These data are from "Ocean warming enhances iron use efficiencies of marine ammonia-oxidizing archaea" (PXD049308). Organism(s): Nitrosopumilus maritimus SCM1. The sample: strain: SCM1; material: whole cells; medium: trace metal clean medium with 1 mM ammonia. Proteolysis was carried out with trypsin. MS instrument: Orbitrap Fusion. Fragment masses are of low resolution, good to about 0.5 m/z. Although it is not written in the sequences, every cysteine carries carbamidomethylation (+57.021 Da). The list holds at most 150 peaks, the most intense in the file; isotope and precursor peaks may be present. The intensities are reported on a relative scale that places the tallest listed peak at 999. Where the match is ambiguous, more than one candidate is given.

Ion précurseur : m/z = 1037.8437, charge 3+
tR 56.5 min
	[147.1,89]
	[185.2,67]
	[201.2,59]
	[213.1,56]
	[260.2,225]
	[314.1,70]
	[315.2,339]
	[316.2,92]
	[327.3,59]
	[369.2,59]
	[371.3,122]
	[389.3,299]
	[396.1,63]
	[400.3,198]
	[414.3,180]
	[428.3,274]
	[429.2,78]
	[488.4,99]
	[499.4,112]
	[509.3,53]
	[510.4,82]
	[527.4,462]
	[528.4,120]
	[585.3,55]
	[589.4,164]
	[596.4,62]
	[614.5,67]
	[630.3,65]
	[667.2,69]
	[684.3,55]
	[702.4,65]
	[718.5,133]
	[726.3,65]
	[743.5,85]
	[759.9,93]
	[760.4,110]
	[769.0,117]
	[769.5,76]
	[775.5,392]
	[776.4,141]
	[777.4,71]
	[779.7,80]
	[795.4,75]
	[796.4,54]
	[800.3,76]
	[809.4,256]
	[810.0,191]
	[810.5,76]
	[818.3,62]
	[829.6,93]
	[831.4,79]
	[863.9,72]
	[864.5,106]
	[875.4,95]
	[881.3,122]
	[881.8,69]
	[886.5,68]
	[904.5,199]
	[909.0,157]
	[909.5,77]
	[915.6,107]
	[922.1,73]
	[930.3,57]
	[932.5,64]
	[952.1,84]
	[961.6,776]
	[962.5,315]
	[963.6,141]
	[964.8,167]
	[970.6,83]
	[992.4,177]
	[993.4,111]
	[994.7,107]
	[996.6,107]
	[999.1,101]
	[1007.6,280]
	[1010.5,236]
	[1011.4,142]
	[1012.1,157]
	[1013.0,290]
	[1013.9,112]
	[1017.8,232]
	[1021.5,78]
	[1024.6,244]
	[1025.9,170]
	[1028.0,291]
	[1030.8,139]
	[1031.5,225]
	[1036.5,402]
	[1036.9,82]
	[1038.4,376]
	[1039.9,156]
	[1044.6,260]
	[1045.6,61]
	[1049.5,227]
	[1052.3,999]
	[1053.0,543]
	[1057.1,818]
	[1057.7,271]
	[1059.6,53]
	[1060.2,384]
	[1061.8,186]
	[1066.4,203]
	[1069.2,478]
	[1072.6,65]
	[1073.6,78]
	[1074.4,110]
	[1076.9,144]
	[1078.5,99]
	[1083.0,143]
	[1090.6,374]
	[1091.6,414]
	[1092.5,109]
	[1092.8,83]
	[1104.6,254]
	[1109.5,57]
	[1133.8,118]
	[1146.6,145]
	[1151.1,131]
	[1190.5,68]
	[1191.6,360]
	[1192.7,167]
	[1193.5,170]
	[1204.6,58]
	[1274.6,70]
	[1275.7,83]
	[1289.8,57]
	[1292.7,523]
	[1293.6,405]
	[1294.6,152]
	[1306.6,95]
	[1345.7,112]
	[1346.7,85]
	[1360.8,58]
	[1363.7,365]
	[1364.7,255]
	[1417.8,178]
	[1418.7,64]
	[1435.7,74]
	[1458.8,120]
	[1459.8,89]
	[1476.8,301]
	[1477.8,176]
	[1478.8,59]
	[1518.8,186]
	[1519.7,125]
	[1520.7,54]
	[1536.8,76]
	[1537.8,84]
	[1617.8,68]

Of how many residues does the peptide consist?
Peptide length = 29 residues.

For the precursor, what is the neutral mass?
Applying (m/z − 1.00728) × 3 yields 3110.509 Da.

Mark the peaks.
147.1: y1
260.2: y2
389.3: y3
488.4: y4
589.4: y5
718.5: y6
775.5: y7
904.5: y8
961.6: y9
1090.6: y10
1191.6: y11
1292.7: y12
1363.7: y13
1476.8: y14
1017.8: y19++
201.2: b2
315.2: b3
428.3: b4
527.4: b5
614.5: b6
743.5: b7
915.6: b9
1078.5: b10
1193.5: b11
1306.6: b12
1435.7: b13
1536.8: b14
769.0: b14++
1104.6: b21++
371.3: y3-H2O
886.5: y8-H2O
1072.6: y10-H2O
1073.6: y10-NH3
1274.6: y12-H2O
1275.7: y12-NH3
1345.7: y13-H2O
509.3: b5-H2O
510.4: b5-NH3
1518.8: b14-H2O
759.9: b14-H2O++
1617.8: b15-H2O
400.3: a4
499.4: a5
1417.8: b27-H2O++ or b13-H2O
429.2: b4 isotope
528.4: b5 isotope
776.4: y7 isotope
962.5: y9 isotope
1192.7: y11 isotope
1293.6: y12 isotope
1364.7: y13 isotope
1477.8: y14 isotope
1519.7: b14-H2O isotope
1537.8: b14 isotope

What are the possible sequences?
ISNLVSEGDYDLETVLATTEGEGETVELK - 0.99

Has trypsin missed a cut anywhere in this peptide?
Zero missed sites.

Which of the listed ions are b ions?
b2, b3, b4, b5, b6, b7, b9, b10, b11, b12, b13, b14 and b21.

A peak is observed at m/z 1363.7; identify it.
m/z 1363.7 is due to y13, that is, the last 13 residues (ATTEGEGETVELK), charge 1+.